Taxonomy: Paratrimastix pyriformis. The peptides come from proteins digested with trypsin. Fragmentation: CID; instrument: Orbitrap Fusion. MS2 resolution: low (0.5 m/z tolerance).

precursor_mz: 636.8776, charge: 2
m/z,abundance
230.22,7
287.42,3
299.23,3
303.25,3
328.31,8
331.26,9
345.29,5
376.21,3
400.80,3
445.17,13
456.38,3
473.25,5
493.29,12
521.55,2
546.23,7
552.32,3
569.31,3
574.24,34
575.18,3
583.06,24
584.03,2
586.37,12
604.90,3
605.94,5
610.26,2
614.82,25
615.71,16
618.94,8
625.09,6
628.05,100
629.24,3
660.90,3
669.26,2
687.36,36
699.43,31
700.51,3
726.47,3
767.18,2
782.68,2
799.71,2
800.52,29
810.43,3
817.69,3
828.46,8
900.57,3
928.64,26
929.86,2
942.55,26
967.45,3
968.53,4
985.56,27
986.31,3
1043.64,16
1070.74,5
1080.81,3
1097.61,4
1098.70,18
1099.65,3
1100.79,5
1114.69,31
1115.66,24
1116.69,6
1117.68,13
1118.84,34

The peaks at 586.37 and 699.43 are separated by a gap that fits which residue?
Peak-to-peak difference 113.06; matches leucine or isoleucine (L/I), residue mass 113.08.

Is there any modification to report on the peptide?
Yes, modified as follows: a TMT 6/10/11-plex tag on the N-terminus.

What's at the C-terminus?
Residue: arginine (R).

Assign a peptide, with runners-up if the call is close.
(tmt)-TNEILQGIR
Reliability: 99%
Could also be: none in contention

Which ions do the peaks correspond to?
a1 303.25, b1 331.26, y3 345.29, b2 445.17, y4 473.25, a3 546.23, y5-NH3 569.31, b3 574.24, b3 13C 575.18, y5 586.37, precursor-H2O^2 628.05, b4 687.36, y6 699.43, y6 13C 700.51, b5 800.52, y7-H2O 810.43, y7 828.46, a6 900.57, b6 928.64, y8 942.55, b7-H2O 967.45, b7-NH3 968.53, b7 985.56, b8 1098.70, b8 13C 1099.65

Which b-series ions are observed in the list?
b1, b2, b3, b4, b5, b6, b7 and b8.

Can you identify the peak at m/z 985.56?
The peak at m/z 985.56 comes from b7, that is, the first 7 residues (TNEILQG), charge 1+.

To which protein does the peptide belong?
Multidrug resistance-associated protein (PAPYR_4396, A0ABQ8UQM7), residues 265 to 273.

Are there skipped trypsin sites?
Missed cleavages: none.